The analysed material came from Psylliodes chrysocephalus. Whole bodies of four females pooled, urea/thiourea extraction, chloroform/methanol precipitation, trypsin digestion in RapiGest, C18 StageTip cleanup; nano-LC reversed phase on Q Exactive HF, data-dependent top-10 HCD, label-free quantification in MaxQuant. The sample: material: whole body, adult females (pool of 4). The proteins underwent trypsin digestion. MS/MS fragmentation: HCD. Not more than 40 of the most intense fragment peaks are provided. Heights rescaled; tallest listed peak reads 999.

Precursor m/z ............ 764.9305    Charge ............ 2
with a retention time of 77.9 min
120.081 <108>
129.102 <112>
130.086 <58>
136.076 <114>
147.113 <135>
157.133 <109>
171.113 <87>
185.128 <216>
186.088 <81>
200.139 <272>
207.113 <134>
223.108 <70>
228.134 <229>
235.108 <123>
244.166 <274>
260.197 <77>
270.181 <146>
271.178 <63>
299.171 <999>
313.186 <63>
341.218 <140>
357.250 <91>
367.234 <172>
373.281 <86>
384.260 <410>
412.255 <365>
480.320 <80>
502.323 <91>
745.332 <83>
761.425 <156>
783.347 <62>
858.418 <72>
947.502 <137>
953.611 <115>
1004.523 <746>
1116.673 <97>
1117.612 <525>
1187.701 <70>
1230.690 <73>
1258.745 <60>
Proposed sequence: LANILGWC[Carbamidomethyl]VELLK
Conf.: 99%
Alternative assignments: nothing close
Modified residues: carbamidomethylation on C8; Elemental formula: C71H117N17O18S; Monoisotopic mass: 1527.8483 Da; Error: -1.2 ppm; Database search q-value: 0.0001; Neutral mass: 1527.846 Da
Peak labels:
120.081 <108> ?
129.102 <112> y1-H2O
130.086 <58> y1-NH3
136.076 <114> ?
147.113 <135> y1
157.133 <109> a2
171.113 <87> ?
185.128 <216> b2
186.088 <81> internal AN
200.139 <272> internal NI-CO
207.113 <134> ?
223.108 <70> ?
228.134 <229> internal NI
235.108 <123> ?
244.166 <274> ?
260.197 <77> y2
270.181 <146> ?
271.178 <63> a3
299.171 <999> b3
313.186 <63> ?
341.218 <140> ?
357.250 <91> ?
367.234 <172> ?
373.281 <86> y3
384.260 <410> a4
412.255 <365> b4
480.320 <80> ?
502.323 <91> y4
745.332 <83> ?
761.425 <156> y6
783.347 <62> ?
858.418 <72> ?
947.502 <137> y7
953.611 <115> ?
1004.523 <746> y8
1116.673 <97> ?
1117.612 <525> y9
1187.701 <70> ?
1230.690 <73> y10
1258.745 <60> ?
Apparently also in the isolation window: LGVAAYAEALLVIPK (2+), giving 171.113 = b2, 244.166 = y2, 270.181 = b3, 341.218 = b4, 357.250 = y3, 1116.673 = y10, 1187.701 = y11, 1258.745 = y12